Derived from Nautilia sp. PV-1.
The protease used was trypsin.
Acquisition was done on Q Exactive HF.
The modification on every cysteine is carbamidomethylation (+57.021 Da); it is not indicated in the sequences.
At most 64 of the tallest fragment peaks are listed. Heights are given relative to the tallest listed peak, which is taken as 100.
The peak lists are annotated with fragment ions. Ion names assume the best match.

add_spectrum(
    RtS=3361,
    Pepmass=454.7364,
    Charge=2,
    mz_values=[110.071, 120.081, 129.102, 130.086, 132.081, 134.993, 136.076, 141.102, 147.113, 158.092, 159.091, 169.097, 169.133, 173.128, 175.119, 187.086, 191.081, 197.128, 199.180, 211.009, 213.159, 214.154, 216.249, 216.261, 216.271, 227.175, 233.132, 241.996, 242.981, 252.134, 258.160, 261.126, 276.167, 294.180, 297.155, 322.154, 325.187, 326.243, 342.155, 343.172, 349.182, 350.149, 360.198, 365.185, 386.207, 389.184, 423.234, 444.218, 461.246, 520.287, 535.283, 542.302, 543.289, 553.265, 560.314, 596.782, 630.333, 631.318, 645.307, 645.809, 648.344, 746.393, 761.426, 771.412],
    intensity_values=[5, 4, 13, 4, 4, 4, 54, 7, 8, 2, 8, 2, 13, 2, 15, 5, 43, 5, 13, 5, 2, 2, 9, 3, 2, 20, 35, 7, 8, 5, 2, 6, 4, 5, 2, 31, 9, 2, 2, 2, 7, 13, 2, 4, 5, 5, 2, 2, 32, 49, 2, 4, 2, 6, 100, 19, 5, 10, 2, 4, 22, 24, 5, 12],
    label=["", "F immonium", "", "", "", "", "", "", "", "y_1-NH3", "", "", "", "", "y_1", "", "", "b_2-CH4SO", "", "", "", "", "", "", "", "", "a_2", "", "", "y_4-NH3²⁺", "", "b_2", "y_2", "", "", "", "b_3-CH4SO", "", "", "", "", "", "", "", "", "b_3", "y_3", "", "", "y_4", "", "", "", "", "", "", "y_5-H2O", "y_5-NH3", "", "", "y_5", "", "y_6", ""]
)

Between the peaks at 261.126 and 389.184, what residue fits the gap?
Gap: 128.058 | Match: glutamine (Q) | Residue mass: 128.059

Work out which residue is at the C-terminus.
R, arginine.

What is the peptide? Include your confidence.
M[Oxidation]IQPFTR (prob. 99%)